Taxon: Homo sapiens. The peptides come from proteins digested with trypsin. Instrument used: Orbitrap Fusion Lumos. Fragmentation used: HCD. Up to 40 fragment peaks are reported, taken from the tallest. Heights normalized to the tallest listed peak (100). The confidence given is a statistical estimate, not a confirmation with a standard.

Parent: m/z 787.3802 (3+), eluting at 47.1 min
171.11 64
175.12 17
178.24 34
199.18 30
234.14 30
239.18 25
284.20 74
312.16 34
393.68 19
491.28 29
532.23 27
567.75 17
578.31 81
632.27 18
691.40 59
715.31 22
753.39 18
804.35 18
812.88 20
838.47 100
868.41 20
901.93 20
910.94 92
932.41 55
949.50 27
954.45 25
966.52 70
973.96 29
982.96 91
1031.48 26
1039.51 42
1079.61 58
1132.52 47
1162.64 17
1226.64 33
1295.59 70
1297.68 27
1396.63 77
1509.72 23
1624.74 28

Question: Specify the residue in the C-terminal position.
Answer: K = lysine.

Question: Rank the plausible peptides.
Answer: VAM(ox)QDATAQMAM(ox)LQFISSGLSK [near certain]

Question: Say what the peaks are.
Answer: 838.47 -> y8, 578.31 -> y6, 966.52 -> y9, 171.11 -> b2, 691.40 -> y7, 1079.61 -> y10, 932.41 -> b9, 1226.64 -> y11, 234.14 -> y2, 491.28 -> y5, 949.50 -> y9-NH3, 1297.68 -> y12, 715.31 -> b7-H2O, 632.27 -> b6, 804.35 -> b8, 1162.64 -> y11-CH4SO
Likely co-fragmented peptide: VALIGSPVDLTYTYDHLGDSPK, 3+, precursor 787.74. Ions: 284.20 -> b3, 753.39 -> y7, 868.41 -> y8, 1031.48 -> y9, 1132.52 -> y10, 1295.59 -> y11, 1396.63 -> y12, 1509.72 -> y13, 1624.74 -> y14